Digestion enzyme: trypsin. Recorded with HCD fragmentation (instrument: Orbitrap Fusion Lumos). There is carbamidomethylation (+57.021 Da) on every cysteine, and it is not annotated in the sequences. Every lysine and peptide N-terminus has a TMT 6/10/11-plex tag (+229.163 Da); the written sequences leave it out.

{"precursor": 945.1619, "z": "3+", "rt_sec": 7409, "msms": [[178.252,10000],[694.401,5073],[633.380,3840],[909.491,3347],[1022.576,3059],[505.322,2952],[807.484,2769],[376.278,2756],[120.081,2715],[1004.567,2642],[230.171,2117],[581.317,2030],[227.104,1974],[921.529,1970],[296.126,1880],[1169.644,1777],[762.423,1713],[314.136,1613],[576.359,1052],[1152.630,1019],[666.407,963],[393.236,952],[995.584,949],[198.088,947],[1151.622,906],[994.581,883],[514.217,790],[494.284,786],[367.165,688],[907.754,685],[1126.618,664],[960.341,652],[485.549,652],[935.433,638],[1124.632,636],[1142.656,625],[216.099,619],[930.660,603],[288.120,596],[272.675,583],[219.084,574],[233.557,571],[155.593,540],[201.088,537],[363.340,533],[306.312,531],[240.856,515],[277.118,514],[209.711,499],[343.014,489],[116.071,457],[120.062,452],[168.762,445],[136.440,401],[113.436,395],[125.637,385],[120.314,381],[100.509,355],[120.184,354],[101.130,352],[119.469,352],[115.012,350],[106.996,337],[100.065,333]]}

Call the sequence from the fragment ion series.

The precursor at m/z 945.1619 with charge 3+ has a neutral mass of 2832.464 Da.

y series, C-terminal end first, starting from the mass of water plus a proton (19.018):
y1 376.278: +357.260 = K(+229.16)
y2 505.322: +129.044 = E
y3 576.359: +71.037 = A
y4 633.380: +57.021 = G
y5 762.423: +129.043 = E
y6 909.491: +147.068 = F
y8 1151.622: +242.131 = tentatively E + L/I, order unknown
Last y -> MH+ (whole peptide): 1681.85 = residues left unassigned

Starting from a proton (1.007), the b series reads from the N-terminus:
b1 393.236: +392.229 = Y with the terminal +229.16
b2 494.284: +101.048 = T
b3 581.317: +87.033 = S
b4 694.401: +113.084 = L/I
b5 807.484: +113.083 = L/I
b6 921.529: +114.045 = N
b7 1022.576: +101.047 = T
b8 1169.644: +147.068 = F

Joining the ladders at b 1169.644 and y 1151.622: 513.21 = residues left unassigned

These singly charged ions give only part of the sequence: YTSLLNTF<513.21><242.131>FEGAEK. L is written for L/I.

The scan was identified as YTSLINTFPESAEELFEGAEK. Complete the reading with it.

The gap of 513.21 is PESAE, calculated 513.207.
The gap of 242.131 is EL, calculated 242.127.
The peptide's calculated mass is 2832.448 Da.

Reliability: secure
Fragment matches: immonium F at 120.081 | int. NT-H2O at 198.088 | int. AE at 201.088 | int. NT at 216.099 | int. PE at 227.104 | tag ion at 230.171 | int. FE at 277.118 | int. ESA at 288.120 | int. PES-H2O at 296.126 | int. PES at 314.136 | y1 at 376.278 | b1 at 393.236 | b2 at 494.284 | y2 at 505.322 | int. PESAE at 514.217 | y3 at 576.359 | b3 at 581.317 | y4 at 633.380 | a4 at 666.407 | b4 at 694.401 | y5 at 762.423 | b5 at 807.484 | y6 at 909.491 | b6 at 921.529 | a7 at 994.581 | a7 iso1 at 995.584 | b7-H2O at 1004.567 | b7 at 1022.576 | y8 at 1151.622 | y8 iso1 at 1152.630 | b8 at 1169.644